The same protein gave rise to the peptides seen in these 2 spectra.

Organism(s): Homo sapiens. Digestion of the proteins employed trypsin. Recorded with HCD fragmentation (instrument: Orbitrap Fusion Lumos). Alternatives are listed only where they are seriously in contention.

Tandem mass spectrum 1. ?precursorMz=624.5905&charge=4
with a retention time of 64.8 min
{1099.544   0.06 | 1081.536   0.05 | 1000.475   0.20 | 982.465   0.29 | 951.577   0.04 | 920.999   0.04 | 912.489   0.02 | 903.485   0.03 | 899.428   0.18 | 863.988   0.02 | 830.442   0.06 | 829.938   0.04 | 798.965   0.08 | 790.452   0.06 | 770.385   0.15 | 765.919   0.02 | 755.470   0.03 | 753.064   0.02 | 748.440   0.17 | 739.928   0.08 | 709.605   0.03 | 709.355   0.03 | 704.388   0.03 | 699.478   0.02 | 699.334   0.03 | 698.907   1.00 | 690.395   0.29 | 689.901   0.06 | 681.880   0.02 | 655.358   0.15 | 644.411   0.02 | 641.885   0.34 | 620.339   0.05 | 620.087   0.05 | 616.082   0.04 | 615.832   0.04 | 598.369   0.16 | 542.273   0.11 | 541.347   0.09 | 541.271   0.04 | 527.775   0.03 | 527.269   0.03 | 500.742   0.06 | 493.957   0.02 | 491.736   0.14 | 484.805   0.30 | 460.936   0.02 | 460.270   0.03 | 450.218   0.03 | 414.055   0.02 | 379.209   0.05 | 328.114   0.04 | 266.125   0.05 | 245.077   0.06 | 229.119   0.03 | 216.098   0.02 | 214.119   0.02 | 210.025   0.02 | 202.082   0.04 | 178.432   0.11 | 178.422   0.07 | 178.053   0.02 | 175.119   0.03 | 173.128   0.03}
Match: HQLYIDETVNSNIPTNLRVLR
Chance of being right: 99%
Lower-ranked matches: none found
Marked peaks: y1 175.119, y8++ 484.805, y9++ 541.347, y10++ 598.369, y11++ 641.885, y12++ 698.907, y13++ 748.440, y14++ 798.965, y16++ 920.999, b2 266.125, b3 379.209, b4 542.273, b5 655.358, b6 770.385, b7 899.428, b7++ 450.218, b8 1000.475, b8++ 500.742, b9 1099.544, y8-NH3 951.577, y12-H2O++ 689.901, y12-NH3++ 690.395, y13-NH3++ 739.928, y14-NH3++ 790.452, y16-NH3++ 912.489, b8-H2O 982.465, b8-H2O++ 491.736, b9-H2O 1081.536, b9-H2O++ 541.271, precursor-H2O++++ 620.087, precursor-NH3++++ 620.339, internal NS 202.082, internal VN 214.119, internal TN 216.098, internal ID 229.119, internal DE 245.077

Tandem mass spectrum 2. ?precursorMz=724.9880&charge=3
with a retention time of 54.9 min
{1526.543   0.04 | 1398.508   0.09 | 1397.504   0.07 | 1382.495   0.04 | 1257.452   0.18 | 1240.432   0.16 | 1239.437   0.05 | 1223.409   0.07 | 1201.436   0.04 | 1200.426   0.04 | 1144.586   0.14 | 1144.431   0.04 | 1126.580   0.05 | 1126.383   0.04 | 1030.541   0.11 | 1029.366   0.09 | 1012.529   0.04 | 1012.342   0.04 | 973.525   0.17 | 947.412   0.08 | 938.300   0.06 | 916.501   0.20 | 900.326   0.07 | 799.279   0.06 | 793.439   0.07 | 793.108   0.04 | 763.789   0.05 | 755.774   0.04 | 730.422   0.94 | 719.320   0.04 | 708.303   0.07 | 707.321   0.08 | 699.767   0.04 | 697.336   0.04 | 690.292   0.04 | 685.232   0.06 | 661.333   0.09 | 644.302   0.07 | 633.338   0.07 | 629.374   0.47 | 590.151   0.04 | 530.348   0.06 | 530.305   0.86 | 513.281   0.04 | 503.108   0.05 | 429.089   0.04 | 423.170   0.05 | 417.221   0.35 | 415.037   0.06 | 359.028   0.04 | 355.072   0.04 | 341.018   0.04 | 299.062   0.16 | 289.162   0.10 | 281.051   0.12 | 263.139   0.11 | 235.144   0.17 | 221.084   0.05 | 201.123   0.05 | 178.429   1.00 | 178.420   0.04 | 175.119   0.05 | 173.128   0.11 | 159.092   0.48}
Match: VYC[+57.0215]DM[+15.9949]NTENGGWTVIQNR
Chance of being right: 99%
Lower-ranked matches: none found
Marked peaks: y1 175.119, y2 289.162, y3 417.221, y4 530.305, y5 629.374, y6 730.422, y7 916.501, y8 973.525, y9 1030.541, y10 1144.586, b2 263.139, b3 423.170, b5 685.232, b6 799.279, b7 900.326, b8 1029.366, b10 1200.426, b11 1257.452, y4-NH3 513.281, y9-H2O 1012.529, y10-H2O 1126.580, b8-NH3 1012.342, b9-NH3 1126.383, b11-H2O 1239.437, b11-NH3 1240.432, a2 235.144, internal TV-CO 173.128, internal TV 201.123, immonium W 159.092, b10 isotope 1201.436

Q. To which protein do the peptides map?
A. Fibrinogen beta chain (FGB, P02675).

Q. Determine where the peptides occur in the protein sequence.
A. HQLYIDETVNSNIPTNLRVLR (179-199), VYCDMNTENGGWTVIQNR (268-285).

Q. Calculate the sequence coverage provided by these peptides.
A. Sequence coverage: 39/491 residues, 8%.